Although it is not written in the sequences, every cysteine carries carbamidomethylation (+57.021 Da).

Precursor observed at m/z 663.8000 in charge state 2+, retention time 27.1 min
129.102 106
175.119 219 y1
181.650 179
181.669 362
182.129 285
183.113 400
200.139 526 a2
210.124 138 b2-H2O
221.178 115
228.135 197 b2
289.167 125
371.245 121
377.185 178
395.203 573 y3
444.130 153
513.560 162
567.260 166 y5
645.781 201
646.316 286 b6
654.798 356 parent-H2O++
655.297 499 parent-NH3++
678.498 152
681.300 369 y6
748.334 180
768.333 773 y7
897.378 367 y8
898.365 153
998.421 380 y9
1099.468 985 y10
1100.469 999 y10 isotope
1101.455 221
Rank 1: QVTTESNGDYGR
Assignment confidence: 0.99
Modifications: none
Chemical formula: C53H83N17O23
Mass error: +0.5 ppm
Share of listed intensity explained: 69%
Backbone bonds with an ion: 8 of 11
Source protein: Conserved protein (Rv0822c, I6WZI4)
Location: 401-412
Measured neutral mass: 1325.585 Da

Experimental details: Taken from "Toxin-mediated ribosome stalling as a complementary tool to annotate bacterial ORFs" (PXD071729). Sampled organism(s): Mycobacterium tuberculosis H37Rv. Digestion was done with trypsin. The instrument in this experiment was Orbitrap Eclipse.